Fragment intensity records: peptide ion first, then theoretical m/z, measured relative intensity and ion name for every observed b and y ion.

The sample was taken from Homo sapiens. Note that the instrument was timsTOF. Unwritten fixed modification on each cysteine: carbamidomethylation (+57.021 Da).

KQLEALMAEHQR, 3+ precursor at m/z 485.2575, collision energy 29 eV
(303.178,56) "y2"
(370.245,28) "b3"
(386.182,100) "y6^2+"
(440.236,68) "y3"
(478.243,71) "y8^2+"
(499.287,33) "b4"
(542.764,60) "y9^2+"
(569.279,37) "y4"
(570.325,79) "b5"
(640.316,98) "y5"
(640.327,93) "b11^2+"
(663.335,54) "y11^2+"
(683.409,57) "b6"
(771.357,32) "y6"
(814.449,34) "b7"
(884.441,31) "y7"
(885.486,22) "b8"
(955.478,8) "y8"
(1084.520,35) "y9"

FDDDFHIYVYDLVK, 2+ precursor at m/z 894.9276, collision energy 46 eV
(359.265,37) "y3"
(378.130,59) "b3"
(474.292,70) "y4"
(493.157,100) "b4"
(637.356,47) "y5"
(640.225,22) "b5"
(736.424,34) "y6"
(777.284,91) "b6"
(890.368,42) "b7"
(899.487,40) "y7"
(1012.571,42) "y8"
(1053.431,26) "b8"
(1152.500,29) "b9"

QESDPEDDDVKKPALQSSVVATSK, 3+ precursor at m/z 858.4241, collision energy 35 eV
(335.193,80) "y3"
(460.167,63) "b4"
(594.335,94) "y12^2+"
(693.805,100) "b12^2+"
(886.991,64) "y17^2+"
(898.421,76) "b16^2+"
(916.317,64) "b8"
(944.505,64) "y18^2+"
(1009.026,98) "y19^2+"
(1031.344,10) "b9"
(1057.552,100) "y20^2+"
(1158.582,99) "y22^2+"
(1187.663,23) "y12"

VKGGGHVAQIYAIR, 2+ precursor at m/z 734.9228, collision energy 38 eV
(285.192,48) "b3"
(288.203,23) "y2"
(359.240,72) "y3"
(522.303,41) "y4"
(536.294,41) "b6"
(635.362,58) "b7"
(635.388,60) "y5"
(706.399,52) "b8"
(763.446,46) "y6"
(834.458,26) "b9"
(834.483,100) "y7"
(933.552,88) "y8"
(1070.611,38) "y9"
(1369.770,9) "y13"

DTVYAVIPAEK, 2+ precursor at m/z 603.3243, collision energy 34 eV
(316.150,52) "b3"
(347.193,45) "y3"
(444.245,100) "y4"
(550.251,13) "b5"
(557.329,63) "y5"
(656.398,31) "y6"
(727.435,35) "y7"
(762.403,49) "b7"
(890.498,75) "y8"
(989.567,12) "y9"

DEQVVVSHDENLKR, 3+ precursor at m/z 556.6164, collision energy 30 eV
(373.135,46) "b3"
(416.298,48) "y3"
(456.238,53) "y7^2+"
(472.204,43) "b4"
(499.754,89) "y8^2+"
(530.341,69) "y4"
(549.289,50) "y9^2+"
(598.823,89) "y10^2+"
(648.357,73) "y11^2+"
(670.341,80) "b6"
(712.386,100) "y12^2+"
(747.365,50) "b13^2+"
(774.410,40) "y6"
(894.432,48) "b8"
(911.469,28) "y7"
(998.501,41) "y8"
(1196.638,64) "y10"

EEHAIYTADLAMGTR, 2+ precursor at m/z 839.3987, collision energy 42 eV
(396.151,88) "b3"
(467.188,37) "b4"
(580.273,79) "b5"
(743.336,100) "b6"
(763.377,84) "y7"
(834.414,68) "y8"
(915.421,40) "b8"
(935.461,96) "y9"
(1098.525,18) "y10"
(1211.609,40) "y11"
(1419.705,19) "y13"